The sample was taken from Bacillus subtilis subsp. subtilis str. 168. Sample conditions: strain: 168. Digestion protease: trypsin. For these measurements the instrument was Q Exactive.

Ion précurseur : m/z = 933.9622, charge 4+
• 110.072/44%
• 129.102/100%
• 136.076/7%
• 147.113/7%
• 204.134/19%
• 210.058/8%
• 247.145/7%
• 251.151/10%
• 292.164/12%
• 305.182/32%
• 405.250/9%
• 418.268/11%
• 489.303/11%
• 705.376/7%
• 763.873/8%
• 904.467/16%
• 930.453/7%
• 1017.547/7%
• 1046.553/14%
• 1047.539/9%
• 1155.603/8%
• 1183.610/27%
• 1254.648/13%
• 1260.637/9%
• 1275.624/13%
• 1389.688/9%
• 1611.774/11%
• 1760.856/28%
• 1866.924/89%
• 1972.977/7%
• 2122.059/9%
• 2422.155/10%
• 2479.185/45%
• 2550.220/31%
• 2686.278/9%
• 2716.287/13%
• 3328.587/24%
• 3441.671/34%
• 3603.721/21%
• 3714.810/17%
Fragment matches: 110.072 = immonium H | 129.102 = y1-H2O | 136.076 = immonium Y | 147.113 = y1 | 204.134 = y2 | 251.151 = int IH | 292.164 = b2 | 305.182 = y3 | 405.250 = b3 | 418.268 = y4 | 489.303 = y5 | 705.376 = y7 | 763.873 = y14(2+) | 904.467 = y9 | 1046.553 = b9 | 1183.610 = b10 | 1254.648 = b11 | 1260.637 = y12 | 1275.624 = y24(2+) | 1389.688 = y13 | 1611.774 = b15 | 1760.856 = y16 | 1866.924 = precursor(2+) | 1972.977 = b18 | 2122.059 = y19 | 2422.155 = y22 | 2479.185 = y23 | 2550.220 = y24 | 2716.287 = b24 | 3328.587 = y31 | 3441.671 = y32
Matches:
  KYLGDQIDIHAGGQDLTFPHHENEIAQSEALTGK - 99%
Modified residues: none
Elemental formula: C163H250N46O55
Error: +0.5 ppm
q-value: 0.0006
Order not fixed by the main ion series: K1-Y2, G4-I9, G13-D15, L16-F18, P19-H20, N23-E24, A26-Q27, S28-E29